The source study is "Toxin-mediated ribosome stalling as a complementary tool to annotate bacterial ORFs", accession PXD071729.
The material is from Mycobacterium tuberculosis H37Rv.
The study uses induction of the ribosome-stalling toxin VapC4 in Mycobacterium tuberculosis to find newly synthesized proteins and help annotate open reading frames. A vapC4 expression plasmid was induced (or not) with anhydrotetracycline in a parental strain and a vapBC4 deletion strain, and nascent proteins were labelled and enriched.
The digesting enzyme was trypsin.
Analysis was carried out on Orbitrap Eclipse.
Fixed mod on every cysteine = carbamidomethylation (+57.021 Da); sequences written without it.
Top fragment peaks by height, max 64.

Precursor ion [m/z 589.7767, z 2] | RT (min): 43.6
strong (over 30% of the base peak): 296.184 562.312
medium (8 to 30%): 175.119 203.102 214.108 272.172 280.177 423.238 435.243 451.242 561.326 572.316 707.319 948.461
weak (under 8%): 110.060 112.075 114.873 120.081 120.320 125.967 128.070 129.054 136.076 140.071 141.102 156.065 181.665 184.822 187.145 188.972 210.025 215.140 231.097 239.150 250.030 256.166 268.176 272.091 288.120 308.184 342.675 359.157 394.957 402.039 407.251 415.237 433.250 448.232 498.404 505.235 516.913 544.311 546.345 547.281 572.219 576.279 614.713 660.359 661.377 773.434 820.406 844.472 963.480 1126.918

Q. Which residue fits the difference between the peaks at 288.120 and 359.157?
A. A gap of 71.037 fits alanine (A), residue mass 71.037.

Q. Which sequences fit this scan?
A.
1) TEGALMAASGDR, very strong, 99%

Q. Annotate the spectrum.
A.
  948.461 y10
  707.319 y7
  175.119 y1
  203.102 a2
  576.279 y6
  288.120 b3
  820.406 y8
  505.235 y5
  231.097 b2
  359.157 b4

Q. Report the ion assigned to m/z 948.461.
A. The signal at m/z 948.461 corresponds to y10, namely the last 10 residues (GALMAASGDR), charge 1+.

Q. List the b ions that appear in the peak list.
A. b2, b3 and b4.

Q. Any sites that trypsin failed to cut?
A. None were missed.

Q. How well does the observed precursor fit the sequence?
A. The mass error is -0.8 ppm, as the calculated m/z is 589.7771.